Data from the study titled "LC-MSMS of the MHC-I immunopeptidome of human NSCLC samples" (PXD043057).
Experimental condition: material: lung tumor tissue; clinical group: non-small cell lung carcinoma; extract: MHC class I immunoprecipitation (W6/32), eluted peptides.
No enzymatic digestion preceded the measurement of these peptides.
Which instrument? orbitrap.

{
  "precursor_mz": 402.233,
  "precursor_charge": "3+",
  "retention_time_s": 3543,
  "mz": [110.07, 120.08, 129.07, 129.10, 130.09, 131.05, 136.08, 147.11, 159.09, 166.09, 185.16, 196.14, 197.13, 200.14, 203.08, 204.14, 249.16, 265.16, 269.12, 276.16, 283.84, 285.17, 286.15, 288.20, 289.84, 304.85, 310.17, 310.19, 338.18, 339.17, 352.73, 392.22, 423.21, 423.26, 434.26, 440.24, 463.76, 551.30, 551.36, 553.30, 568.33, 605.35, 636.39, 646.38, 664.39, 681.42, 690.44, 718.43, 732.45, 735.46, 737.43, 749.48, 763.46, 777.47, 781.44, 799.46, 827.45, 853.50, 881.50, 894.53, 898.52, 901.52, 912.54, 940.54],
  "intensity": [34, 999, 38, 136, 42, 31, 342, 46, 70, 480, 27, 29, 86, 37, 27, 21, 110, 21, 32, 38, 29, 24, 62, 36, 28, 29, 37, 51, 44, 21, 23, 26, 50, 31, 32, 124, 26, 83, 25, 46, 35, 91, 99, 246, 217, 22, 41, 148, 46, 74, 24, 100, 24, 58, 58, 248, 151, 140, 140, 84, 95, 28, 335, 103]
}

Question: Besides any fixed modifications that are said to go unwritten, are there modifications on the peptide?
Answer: Negative.

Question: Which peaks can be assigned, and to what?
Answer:
166.09  y1
286.15  b2
423.21  b3
551.30  b4
276.16  b4++
664.39  b5
827.45  b6
940.54  b7
269.12  b2-NH3
646.38  b5-H2O
636.39  a5
799.46  a6
912.54  a7
110.07  Imm-H
120.08  Imm-F
136.08  Imm-Y

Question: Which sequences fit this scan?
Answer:
  ERHKLYLVF (prob. 99%)

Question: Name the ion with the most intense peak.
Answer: m/z 120.08 is labelled Imm-F, which refers to the immonium ion of phenylalanine.